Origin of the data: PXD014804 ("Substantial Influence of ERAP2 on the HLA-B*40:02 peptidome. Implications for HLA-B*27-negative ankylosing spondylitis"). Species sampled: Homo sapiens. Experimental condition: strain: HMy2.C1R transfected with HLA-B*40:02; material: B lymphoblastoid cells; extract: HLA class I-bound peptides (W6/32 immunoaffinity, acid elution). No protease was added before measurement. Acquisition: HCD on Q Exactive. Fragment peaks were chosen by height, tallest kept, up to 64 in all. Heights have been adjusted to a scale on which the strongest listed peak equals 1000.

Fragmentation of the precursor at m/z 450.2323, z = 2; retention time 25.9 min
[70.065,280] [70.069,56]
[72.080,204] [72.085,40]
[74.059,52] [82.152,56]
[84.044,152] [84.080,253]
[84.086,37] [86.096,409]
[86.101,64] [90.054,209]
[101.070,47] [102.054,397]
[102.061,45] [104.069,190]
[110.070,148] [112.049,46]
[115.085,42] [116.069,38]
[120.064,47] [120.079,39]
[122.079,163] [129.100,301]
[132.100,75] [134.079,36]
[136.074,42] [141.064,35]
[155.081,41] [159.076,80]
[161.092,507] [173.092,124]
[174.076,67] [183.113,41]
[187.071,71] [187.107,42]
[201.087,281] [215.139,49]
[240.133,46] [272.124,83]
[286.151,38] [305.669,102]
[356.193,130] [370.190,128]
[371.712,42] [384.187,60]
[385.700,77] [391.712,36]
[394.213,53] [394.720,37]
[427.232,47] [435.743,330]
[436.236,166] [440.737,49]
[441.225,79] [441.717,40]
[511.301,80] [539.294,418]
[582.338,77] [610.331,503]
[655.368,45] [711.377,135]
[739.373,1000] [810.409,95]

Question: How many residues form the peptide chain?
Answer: It has 9 residues.

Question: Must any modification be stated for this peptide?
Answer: No, nothing to report.

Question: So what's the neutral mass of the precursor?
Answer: By the relation M = (m/z − 1.00728) × 2, M is 898.450 Da.

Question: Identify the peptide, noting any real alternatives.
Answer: {"REGPVAEAA": "99%"}

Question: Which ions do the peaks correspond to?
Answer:
- 70.065: imm(P)
- 72.080: imm(V)
- 84.044: imm(E-H2O)
- 90.054: y1
- 102.054: imm(E)
- 155.081: int GP
- 159.076: int EG-CO
- 161.092: y2
- 173.092: int AE-CO
- 187.071: int EG
- 201.087: int AE
- 272.124: y3-H2O
- 286.151: b2
- 305.669: b6 2+
- 370.190: b7 2+
- 441.225: precursor-H2O 2+
- 441.717: precursor-NH3 2+
- 511.301: a5
- 539.294: b5
- 582.338: a6
- 610.331: b6
- 711.377: a7
- 739.373: b7
- 810.409: b8

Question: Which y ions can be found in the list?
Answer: y1 and y2.